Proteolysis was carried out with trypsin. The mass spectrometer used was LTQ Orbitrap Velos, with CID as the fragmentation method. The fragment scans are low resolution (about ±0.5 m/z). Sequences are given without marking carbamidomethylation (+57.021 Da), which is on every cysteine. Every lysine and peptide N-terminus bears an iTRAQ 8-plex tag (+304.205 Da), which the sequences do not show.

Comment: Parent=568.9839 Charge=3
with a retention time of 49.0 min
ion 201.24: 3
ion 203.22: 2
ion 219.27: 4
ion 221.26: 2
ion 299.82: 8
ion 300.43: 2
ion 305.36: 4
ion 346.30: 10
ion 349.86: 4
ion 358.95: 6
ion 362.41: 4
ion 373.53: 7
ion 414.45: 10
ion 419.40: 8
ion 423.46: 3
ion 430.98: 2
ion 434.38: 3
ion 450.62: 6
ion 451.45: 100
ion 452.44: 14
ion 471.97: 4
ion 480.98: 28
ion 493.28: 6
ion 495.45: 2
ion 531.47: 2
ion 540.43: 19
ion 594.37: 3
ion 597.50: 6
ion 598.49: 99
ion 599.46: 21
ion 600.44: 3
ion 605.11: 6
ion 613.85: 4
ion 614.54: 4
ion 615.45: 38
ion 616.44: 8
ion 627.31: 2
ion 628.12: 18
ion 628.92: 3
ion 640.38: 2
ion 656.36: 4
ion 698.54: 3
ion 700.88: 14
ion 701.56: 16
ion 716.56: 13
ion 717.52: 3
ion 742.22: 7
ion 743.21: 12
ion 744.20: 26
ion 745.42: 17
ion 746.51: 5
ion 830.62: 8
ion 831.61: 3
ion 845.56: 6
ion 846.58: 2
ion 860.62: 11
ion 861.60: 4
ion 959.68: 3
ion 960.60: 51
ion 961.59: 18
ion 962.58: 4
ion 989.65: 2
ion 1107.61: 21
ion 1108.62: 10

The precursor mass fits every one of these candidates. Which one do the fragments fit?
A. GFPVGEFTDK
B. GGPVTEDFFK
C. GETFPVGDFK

Option B: GGPVTEDFFK.

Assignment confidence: secure
What each peak is: y2++ 299.82, b5-H2O++ 349.86, b5++ 358.95, b1 362.41, b6-H2O++ 414.45, b2 419.40, b6++ 423.46, y1-NH3 434.38, y1 451.45, y1 isotope 452.44, b7++ 480.98, y5++ 495.45, b4-H2O 597.50, y2 598.49, y2 isotope 599.46, b4 615.45, b4 isotope 616.44, b9++ 628.12, b5-H2O 698.54, b5 716.56, b5 isotope 717.52, b6 845.56, b6 isotope 846.58, y4 860.62, y4 isotope 861.60, b7 960.60, b7 isotope 961.59, y5 989.65, b8 1107.61, b8 isotope 1108.62